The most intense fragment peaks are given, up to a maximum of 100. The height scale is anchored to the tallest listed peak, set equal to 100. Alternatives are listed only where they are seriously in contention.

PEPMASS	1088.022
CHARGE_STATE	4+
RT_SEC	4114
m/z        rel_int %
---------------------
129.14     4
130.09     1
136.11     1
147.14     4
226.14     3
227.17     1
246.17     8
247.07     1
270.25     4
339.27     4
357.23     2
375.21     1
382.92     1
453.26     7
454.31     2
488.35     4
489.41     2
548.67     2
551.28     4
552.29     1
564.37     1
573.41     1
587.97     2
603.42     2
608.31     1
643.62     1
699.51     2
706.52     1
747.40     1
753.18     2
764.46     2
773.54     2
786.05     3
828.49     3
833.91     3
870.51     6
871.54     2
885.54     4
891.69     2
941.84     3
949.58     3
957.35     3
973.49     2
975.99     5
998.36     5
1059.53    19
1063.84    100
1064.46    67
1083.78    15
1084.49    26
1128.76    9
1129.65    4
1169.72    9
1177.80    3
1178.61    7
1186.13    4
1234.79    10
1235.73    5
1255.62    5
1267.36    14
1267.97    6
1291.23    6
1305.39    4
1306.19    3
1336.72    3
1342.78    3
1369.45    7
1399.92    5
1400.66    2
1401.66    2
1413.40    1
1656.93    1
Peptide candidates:
1. RLSNPPVENS(+79.97)SYKNDDDEDVIILEENSTPKPAVDLEVK: 0.30
2. RLSNPPVENSSY(+79.97)KNDDDEDVIILEENSTPKPAVDLEVK: 0.30
3. RLSNPPVENSS(+79.97)YKNDDDEDVIILEENSTPKPAVDLEVK: 0.25
4. RLS(+79.97)NPPVENSSYKNDDDEDVIILEENSTPKPAVDLEVK: 0.10
The site of the modification is ambiguous.
Assigned peaks for the first candidate: Imm-Y at 136.11, y1 at 147.14, y2 at 246.17, b2 at 270.25, b3-H2O at 339.27, y3 at 375.21, b4-H2O at 453.26, b4-H2O M+1 at 454.31, y4 at 488.35, b5-NH3 at 551.28, b5-NH3 M+1 at 552.29, y13²⁺ at 699.51, b7 at 764.46, b14²⁺ at 833.91, y8 at 870.51, y8 M+1 at 871.54, b17-H3PO4²⁺ at 957.35, y28³⁺ at 1059.53, parent-H3PO4⁴⁺ at 1063.84, parent-H2O⁴⁺ at 1083.78, b19²⁺ at 1128.76, y21²⁺ at 1169.72, b21²⁺ at 1234.79, b22²⁺ at 1291.23

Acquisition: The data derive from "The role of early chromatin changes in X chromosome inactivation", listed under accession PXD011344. The biological material was derived from Mus musculus. The proteins underwent trypsin digestion. Fragmentation by HCD; spectra measured on Orbitrap Fusion. Expect fragment mass errors of up to 0.5 m/z.